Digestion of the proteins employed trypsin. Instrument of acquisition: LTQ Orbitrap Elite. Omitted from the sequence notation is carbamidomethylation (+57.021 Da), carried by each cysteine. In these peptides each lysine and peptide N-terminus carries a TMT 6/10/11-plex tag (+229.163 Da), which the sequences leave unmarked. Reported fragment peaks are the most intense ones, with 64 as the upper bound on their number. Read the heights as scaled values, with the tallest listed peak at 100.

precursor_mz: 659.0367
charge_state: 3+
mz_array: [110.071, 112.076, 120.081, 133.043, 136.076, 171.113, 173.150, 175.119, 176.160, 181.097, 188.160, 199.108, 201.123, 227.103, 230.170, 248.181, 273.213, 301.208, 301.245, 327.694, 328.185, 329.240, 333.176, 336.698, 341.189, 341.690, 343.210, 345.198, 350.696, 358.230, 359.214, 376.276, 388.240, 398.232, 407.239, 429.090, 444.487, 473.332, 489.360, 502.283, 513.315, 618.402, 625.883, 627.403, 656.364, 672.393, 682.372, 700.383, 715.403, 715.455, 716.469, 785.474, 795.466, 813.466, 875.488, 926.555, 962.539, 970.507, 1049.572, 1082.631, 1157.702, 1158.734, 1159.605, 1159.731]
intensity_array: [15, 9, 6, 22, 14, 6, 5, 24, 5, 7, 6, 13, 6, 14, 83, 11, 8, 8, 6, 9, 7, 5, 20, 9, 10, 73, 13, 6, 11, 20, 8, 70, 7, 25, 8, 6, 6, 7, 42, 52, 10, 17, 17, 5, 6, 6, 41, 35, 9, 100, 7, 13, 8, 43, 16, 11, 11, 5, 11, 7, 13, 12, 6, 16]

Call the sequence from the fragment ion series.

The precursor sits at m/z 659.0367 with charge 3+, so the neutral mass is 1974.088 Da.

Series: y; read from: C-terminus; start: water plus a proton (19.018):
y1 376.276: +357.258 = K(+229.16)
y2 489.360: +113.084 = L/I
y3 618.402: +129.042 = E
y4 715.455: +97.053 = P
y5 875.488: +160.033 = C(+57.02)
From the final y ion to the whole peptide (MH+): 1099.61 = residues left unassigned

From a start of one proton (1.007), the b ions read from the N-terminal end:
b1 301.208: +300.201 = A with the terminal +229.16
b2 388.240: +87.032 = S
b3 502.283: +114.043 = N
b5 700.383: +198.100 = a gap (could be P + T, in either order)
b6 813.466: +113.083 = L/I
b7 926.555: +113.089 = L/I

Joining the ladders at b 926.555 and y 875.488: 174.06 = perhaps S + S

Together the steps give ASN(198.100 Da)LL(174.06 Da)CPELK, with each open stretch written as its mass. Mass does not tell L from I, so L stands for either.

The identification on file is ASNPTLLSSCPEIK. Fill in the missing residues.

PT weighs 198.100, for the gap of 198.100.
SS weighs 174.064, for the gap of 174.06.
Total: 1974.086 Da calculated, 1974.088 Da from the precursor.

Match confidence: 0.99
Peak assignments: 376.276 = y1 +K, 489.360 = y2 +I, 618.402 = y3 +E, 715.455 = y4 +P, 358.230 = y4²⁺, 875.488 = y5 +C, 301.208 = b1 +A, 388.240 = b2 +S, 502.283 = b3 +N, 700.383 = b5 +PT, 813.466 = b6 +L, 926.555 = b7 +L, 682.372 = b5-H2O, 273.213 = a1, 672.393 = a5, 785.474 = a6, 171.113 = PT-CO internal, 181.097 = PT-H2O internal, 199.108 = PT internal, 201.123 = LS internal, 227.103 = PE internal, 133.043 = imm(C(cam)), 230.170 = cleaved tag